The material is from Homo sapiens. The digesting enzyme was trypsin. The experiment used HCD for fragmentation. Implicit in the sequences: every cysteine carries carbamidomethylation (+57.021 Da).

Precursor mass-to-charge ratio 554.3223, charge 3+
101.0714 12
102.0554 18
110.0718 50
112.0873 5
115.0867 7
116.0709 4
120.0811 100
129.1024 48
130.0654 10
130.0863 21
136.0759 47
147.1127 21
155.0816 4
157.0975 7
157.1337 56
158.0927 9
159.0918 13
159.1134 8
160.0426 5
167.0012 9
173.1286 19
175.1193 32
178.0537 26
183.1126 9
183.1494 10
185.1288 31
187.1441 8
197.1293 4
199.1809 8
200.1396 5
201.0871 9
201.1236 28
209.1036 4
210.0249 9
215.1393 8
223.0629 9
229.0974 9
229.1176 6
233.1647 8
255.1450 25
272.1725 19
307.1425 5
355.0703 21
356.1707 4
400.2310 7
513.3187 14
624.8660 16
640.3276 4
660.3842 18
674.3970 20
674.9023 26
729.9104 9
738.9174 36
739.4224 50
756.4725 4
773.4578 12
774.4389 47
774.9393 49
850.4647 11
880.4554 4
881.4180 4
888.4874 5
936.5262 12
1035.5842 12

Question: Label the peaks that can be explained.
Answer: 101.0714 = Q immonium; 102.0554 = E immonium; 112.0873 = R-NH3 immonium; 120.0811 = F immonium; 129.1024 = VG-CO internal; 136.0759 = Y immonium; 157.0975 = VG internal; 157.1337 = a2; 158.0927 = y1-NH3; 175.1193 = y1; 185.1288 = b2; 201.0871 = AE internal; 201.1236 = EV-CO internal; 229.1176 = EV internal; 255.1450 = y2-NH3; 272.1725 = y2; 400.2310 = y3; 513.3187 = y4; 624.8660 = y10++; 660.3842 = y5; 674.3970 = y11++; 674.9023 = y11++ M+1; 729.9104 = y12-H2O++; 738.9174 = y12++; 739.4224 = y12++ M+1; 773.4578 = y6; 774.4389 = y13++; 774.9393 = y13++ M+1; 888.4874 = b8; 936.5262 = y7; 1035.5842 = y8

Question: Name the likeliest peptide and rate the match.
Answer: LAEVGRVYLFLQPR [0.99]

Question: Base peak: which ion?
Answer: That peak, m/z 120.0811, is F immonium: the immonium ion of phenylalanine.